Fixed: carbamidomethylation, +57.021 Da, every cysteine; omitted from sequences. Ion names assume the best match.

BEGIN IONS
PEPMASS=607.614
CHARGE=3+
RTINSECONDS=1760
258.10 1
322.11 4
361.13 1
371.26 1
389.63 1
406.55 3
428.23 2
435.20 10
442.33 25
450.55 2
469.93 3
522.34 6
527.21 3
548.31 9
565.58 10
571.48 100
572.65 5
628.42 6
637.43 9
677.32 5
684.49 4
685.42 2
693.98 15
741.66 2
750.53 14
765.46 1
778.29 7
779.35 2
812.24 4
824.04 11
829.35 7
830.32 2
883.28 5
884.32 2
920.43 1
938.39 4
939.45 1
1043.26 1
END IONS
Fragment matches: 322.11 y2+; 435.20 y3+; 548.31 y4+; 677.32 y5+; 778.29 y6+; 938.39 y7+; 469.93 y7++; 812.24 b6+; 406.55 b6++; 883.28 b7+; 442.33 b7++; 522.34 b8++; 637.43 b10++; 693.98 b11++; 750.53 b12++; 824.04 b13++; 628.42 b10-H2O++; 779.35 y6+ M+1; 884.32 b7+ M+1; 939.45 y7+ M+1
First choice: HLCLCQACTEILM[+15.9949]R
Posterior probability: 99%
Chemical formula: C73H125N23O23S4
Calculated mass: 1819.8202 Da
Matched intensity: 49%
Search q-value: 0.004
Protein's organism: Homo sapiens
Neutral mass: 1819.820 Da
Order not shown by the fragments: H1-Q6

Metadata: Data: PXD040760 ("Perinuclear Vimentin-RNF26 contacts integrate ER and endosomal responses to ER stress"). The sample was prepared from Homo sapiens. The study asks how the ER-embedded ubiquitin ligase RNF26 and vimentin filaments anchor the perinuclear ER and endosomes. Proteins pulled down with the GST-tagged RNF26 cytoplasmic tail were separated by SDS-PAGE. Selected silver-stained bands, and the same gel regions in the GST control lane, were cut out and identified by LC-MS. Protease for the digest: trypsin. Spectra from LTQ FT Ultra, fragmentation method CID. Low-resolution MS/MS; allow 0.5 m/z on fragment masses.